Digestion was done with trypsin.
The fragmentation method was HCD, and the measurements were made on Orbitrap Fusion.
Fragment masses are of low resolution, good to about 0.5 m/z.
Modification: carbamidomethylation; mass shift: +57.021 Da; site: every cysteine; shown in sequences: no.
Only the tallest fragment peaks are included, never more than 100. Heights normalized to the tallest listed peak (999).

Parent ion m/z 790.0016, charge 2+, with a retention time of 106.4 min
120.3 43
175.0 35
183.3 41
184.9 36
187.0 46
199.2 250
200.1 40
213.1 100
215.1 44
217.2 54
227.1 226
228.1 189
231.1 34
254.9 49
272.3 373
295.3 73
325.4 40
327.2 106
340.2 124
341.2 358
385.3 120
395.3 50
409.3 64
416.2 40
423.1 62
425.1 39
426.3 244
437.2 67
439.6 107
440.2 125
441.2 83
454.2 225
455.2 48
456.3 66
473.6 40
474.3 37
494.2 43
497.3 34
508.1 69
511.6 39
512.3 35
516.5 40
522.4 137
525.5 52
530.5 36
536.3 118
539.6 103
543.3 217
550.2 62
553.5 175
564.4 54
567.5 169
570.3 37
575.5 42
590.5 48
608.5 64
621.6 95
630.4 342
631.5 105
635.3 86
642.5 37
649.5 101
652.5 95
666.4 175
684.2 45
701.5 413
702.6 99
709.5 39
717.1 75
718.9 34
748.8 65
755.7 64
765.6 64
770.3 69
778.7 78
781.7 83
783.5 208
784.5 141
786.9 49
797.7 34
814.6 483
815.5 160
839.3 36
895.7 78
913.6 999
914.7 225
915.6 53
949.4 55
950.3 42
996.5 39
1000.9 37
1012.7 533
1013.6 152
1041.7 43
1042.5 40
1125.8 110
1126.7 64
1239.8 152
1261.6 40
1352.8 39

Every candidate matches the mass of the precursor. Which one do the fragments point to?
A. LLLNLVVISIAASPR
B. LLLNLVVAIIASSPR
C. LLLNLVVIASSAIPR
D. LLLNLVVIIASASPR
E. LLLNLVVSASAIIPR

LLLNLVVIASSAIPR, option C.

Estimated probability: 99%
Fragment matches:
mz,ion
175.0,y1
199.2,a2
227.1,b2
272.3,y2
340.2,b3
385.3,y3
426.3,a4
454.2,b4
455.2,b4 13C
456.3,y4
543.3,y5
567.5,b5
630.4,y6
631.5,y6 13C
649.5,b6-NH3
666.4,b6
701.5,y7
702.6,y7 13C
765.6,b7
814.6,y8
815.5,y8 13C
913.6,y9
914.7,y9 13C
1012.7,y10
1013.6,y10 13C
1125.8,y11
1126.7,y11 13C
1239.8,y12
1352.8,y13